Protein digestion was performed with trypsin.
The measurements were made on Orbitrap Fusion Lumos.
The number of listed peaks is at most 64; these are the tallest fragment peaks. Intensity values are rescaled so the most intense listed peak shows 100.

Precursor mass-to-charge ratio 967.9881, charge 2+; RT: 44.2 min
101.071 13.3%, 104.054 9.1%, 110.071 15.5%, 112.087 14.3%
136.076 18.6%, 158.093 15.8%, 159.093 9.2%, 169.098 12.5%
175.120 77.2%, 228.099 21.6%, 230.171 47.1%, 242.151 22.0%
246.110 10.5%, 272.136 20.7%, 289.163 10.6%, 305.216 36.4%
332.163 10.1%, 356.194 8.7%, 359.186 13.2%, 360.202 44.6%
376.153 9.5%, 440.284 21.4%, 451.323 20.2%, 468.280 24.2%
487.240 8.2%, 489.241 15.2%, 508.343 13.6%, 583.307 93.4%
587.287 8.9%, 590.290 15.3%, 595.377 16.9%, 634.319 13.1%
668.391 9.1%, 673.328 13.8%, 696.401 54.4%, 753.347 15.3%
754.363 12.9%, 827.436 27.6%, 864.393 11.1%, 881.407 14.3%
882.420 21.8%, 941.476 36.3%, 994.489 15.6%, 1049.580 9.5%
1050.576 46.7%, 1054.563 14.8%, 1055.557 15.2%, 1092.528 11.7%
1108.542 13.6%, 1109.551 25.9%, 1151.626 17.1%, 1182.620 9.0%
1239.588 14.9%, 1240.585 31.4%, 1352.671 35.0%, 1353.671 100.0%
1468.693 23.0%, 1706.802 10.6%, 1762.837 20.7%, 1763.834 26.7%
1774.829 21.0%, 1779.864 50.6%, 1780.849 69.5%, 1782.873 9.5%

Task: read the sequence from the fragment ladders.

The precursor ion at m/z 967.9881 carries charge 2+, so its neutral mass is 1933.962 Da.

y series, read from the C-terminus, beginning at water plus a proton (19.018):
y1 175.120: +156.102 = R
y2 289.163: +114.043 = N
y3 360.202: +71.039 = A
y4 489.241: +129.039 = E
y5 590.290: +101.049 = T
y6 753.347: +163.057 = Y
y7 881.407: +128.060 = Q
y8 994.489: +113.082 = L/I
y9 1108.542: +114.053 = N
y10 1239.588: +131.046 = M
y11 1352.671: +113.083 = L/I
From the last y ion to the whole peptide (MH+): 582.30 = perhaps D + Y, or F + M, or M + M(+15.99), after taking off the terminal +304.21 (order unknown)

b ladder, read from the N-terminal end, beginning with a proton (1.007):
b1 468.280: +467.273 = Y with the terminal +304.21
b2 583.307: +115.027 = D
b3 696.401: +113.094 = L/I
b4 827.436: +131.035 = M
b5 941.476: +114.040 = N
b6 1054.563: +113.087 = L/I
b7 1182.620: +128.057 = Q

The peptide in the match is (tmtpro)-YDIMNLQYTEANR, at 1933.953 Da by calculation. Caveat: nothing in these steps tells L from I.

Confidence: 99%
Peak assignments: 175.12 -> y1+, 289.16 -> y2+, 360.20 -> y3+, 489.24 -> y4+, 590.29 -> y5+, 753.35 -> y6+, 881.41 -> y7+, 994.49 -> y8+, 1108.54 -> y9+, 1239.59 -> y10+, 1352.67 -> y11+, 468.28 -> b1+, 583.31 -> b2+, 696.40 -> b3+, 827.44 -> b4+, 941.48 -> b5+, 1054.56 -> b6+, 1182.62 -> b7+, 158.09 -> y1-NH3+, 272.14 -> y2-NH3+, 864.39 -> y7-NH3+, 440.28 -> a1+, 668.39 -> a3+, 242.15 -> int(LQ), 356.19 -> int(NLQ), 101.07 -> Imm-Q, 104.05 -> Imm-M, 112.09 -> Imm-R-NH3, 136.08 -> Imm-Y, 305.22 -> cleaved tag